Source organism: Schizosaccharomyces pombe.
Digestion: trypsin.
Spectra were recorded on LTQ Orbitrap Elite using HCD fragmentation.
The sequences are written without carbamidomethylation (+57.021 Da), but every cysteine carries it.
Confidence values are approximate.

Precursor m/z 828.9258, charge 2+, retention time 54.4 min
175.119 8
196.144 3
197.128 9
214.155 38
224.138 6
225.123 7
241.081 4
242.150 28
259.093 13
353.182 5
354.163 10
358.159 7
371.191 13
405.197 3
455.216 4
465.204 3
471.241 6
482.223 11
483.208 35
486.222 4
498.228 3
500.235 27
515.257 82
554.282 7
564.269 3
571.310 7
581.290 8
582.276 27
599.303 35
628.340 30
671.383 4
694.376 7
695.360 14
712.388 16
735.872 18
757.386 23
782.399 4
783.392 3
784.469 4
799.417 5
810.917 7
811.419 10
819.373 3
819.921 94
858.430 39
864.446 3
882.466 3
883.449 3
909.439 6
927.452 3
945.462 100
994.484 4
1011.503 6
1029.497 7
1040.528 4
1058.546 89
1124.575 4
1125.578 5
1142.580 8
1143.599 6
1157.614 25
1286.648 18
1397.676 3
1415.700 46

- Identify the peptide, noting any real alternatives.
  QIEEVLSTELPQDR (very high)

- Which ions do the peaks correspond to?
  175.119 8 y1
196.144 3 unknown
197.128 9 unknown
214.155 38 a2
224.138 6 b2-18
225.123 7 b2-17
241.081 4 internal EE-18
242.150 28 b2
259.093 13 internal EE
353.182 5 b3-18
354.163 10 b3-17
358.159 7 internal EEV
371.191 13 b3
405.197 3 unknown
455.216 4 unknown
465.204 3 unknown
471.241 6 internal IEEV
482.223 11 b4-18
483.208 35 b4-17
486.222 4 unknown
498.228 3 y4-17
500.235 27 b4
515.257 82 y4
554.282 7 unknown
564.269 3 unknown
571.310 7 a5
581.290 8 b5-18
582.276 27 b5-17
599.303 35 b5
628.340 30 y5
671.383 4 unknown
694.376 7 b6-18
695.360 14 b6-17
712.388 16 b6
735.872 18 unknown
757.386 23 y6
782.399 4 b7-17
783.392 3 unknown
784.469 4 unknown
799.417 5 b7
810.917 7 unknown
811.419 10 unknown
819.373 3 unknown
819.921 94 parent-18^2+
858.430 39 y7
864.446 3 unknown
882.466 3 unknown
883.449 3 unknown
909.439 6 unknown
927.452 3 y8-18
945.462 100 y8
994.484 4 unknown
1011.503 6 b9-18
1029.497 7 unknown
1040.528 4 y9-18
1058.546 89 y9
1124.575 4 b10-18
1125.578 5 b10-18 M+1
1142.580 8 unknown
1143.599 6 unknown
1157.614 25 y10
1286.648 18 y11
1397.676 3 unknown
1415.700 46 y12

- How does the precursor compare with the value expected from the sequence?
  Using the theoretical m/z of 828.9256, one obtains an error of +0.3 ppm.

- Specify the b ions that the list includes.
  b2, b3, b4, b5, b6 and b7.

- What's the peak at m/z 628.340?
  m/z 628.340 is due to y5, that is, the last 5 residues (LPQDR), charge 1+.

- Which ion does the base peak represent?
  The peak at m/z 945.462 is the ion y8, which here means the last 8 residues (STELPQDR), charge 1+.